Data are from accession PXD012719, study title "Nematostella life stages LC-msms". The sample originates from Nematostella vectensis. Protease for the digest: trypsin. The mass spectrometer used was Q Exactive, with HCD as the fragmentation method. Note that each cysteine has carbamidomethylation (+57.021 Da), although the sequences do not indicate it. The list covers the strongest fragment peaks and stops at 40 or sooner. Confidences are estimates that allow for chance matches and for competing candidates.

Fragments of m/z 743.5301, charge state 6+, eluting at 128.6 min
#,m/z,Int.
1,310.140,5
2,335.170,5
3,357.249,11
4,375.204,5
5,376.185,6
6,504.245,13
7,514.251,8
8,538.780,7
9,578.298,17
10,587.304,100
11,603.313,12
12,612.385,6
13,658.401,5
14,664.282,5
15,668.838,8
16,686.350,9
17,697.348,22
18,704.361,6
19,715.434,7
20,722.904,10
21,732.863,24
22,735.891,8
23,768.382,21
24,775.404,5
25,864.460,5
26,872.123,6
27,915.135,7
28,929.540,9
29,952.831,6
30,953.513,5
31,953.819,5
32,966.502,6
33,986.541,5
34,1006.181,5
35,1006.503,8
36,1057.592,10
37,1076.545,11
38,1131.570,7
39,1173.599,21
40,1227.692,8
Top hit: VQFEVTACDNYLCLEALSLRDYFLAAGYPPDHDKHTVK [0.90]
Chemical formula: C200H299N51O61S2
Calculated monoisotopic mass: 4455.1304 Da
Precursor error: +1.5 ppm
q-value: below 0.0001
From protein: Uncharacterized protein (NEMVEDRAFT_v1g243058, A7S5T2)
Precursor neutral mass: 4455.137 Da
Fragment annotation: 310.140 internal PPD, 375.204 b(3), 376.185 internal FEV, 504.245 b(4), 538.780 y(9)++, 578.298 y(10)-H2O++, 587.304 y(10)++, 603.313 b(5), 612.385 y(5), 668.838 y(11)++, 686.350 b(6)-H2O, 697.348 y(12)++, 704.361 b(6), 732.863 y(13)++, 768.382 y(14)++, 775.404 b(7), 864.460 y(7), 872.123 y(23)+++, 915.135 y(24)+++, 952.831 y(25)+++, 1006.181 y(26)+++, 1076.545 y(9), 1173.599 y(10)